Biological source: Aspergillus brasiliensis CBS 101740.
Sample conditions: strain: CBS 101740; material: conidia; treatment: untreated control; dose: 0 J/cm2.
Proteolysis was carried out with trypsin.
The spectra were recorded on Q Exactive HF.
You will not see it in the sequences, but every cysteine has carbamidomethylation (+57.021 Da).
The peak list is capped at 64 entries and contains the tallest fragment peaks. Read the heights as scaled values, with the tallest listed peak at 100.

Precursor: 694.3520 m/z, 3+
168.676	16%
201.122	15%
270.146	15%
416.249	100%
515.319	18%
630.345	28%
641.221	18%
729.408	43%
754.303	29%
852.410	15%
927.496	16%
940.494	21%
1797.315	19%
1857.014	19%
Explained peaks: y(4)+ = 416.249, y(5)+ +V = 515.319, y(6)+ +D = 630.345, y(7)+ +V = 729.408, b(6)+ = 641.221, b(7)+ +I = 754.303, y(2)-NH3+ = 201.122, internal PTA = 270.146
Best hit: M(ox)SSFGDILALSDVVDVPTAK (fairly confident, 90%)
Calculated monoisotopic mass: 2080.0398 Da | Species: Aspergillus brasiliensis | Measured neutral mass: 2080.034 Da